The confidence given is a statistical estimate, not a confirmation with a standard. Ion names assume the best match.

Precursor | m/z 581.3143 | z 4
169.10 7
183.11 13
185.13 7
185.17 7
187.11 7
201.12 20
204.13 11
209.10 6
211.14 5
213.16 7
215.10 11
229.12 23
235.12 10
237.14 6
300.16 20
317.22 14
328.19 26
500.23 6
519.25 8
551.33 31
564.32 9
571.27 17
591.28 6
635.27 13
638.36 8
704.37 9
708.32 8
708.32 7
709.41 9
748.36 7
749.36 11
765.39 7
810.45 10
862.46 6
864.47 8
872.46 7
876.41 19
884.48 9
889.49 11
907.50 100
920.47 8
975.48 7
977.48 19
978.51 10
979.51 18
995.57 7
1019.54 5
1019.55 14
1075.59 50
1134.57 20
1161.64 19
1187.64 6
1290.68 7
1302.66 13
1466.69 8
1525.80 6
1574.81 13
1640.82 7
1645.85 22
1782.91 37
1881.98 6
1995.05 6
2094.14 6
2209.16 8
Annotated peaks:
ion	m/z
y2	204.13
y3	317.22
y5	551.33
y6	638.36
y7(3+)	237.14
y8	810.45
y9	907.50
y11	1075.59
y16	1574.81
y17	1645.85
y18	1782.91
y19	1881.98
y20	1995.05
y21	2094.14
y22	2209.16
b2	229.12
b3	328.19
y2-17	187.11
y9-18	889.49
a2	201.12
int(PA)	169.10
int(VL-28)	185.17
int(HA)	209.10
int(VL)	213.16
int(DV)	215.10
int(HP)	235.12
Peptide: LDVLVHAAGSFHPAPTASPHIGK - confident
Modified residues: none
Calculated mass: 2321.2280 Da
Matched intensity: 55%
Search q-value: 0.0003
From protein: Enoyl-[acyl-carrier-protein] reductase (NADPH) FabL (fabL1, A0ABY3YTR7)
Precursor neutral mass: 2321.228 Da
Stretches of unproven order: A8-H12, P13-A14, P19-H20, G22-K23

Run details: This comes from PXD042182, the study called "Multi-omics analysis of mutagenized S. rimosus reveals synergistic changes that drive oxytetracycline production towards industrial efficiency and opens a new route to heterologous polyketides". Derived from Streptomyces rimosus subsp. rimosus. Sample details: material: cells. The protein sample was treated with trypsin for digestion. Spectra from Q Exactive HF. Peaks come from MaxQuant's processed lists, in which most multiply charged fragments are given as 1+.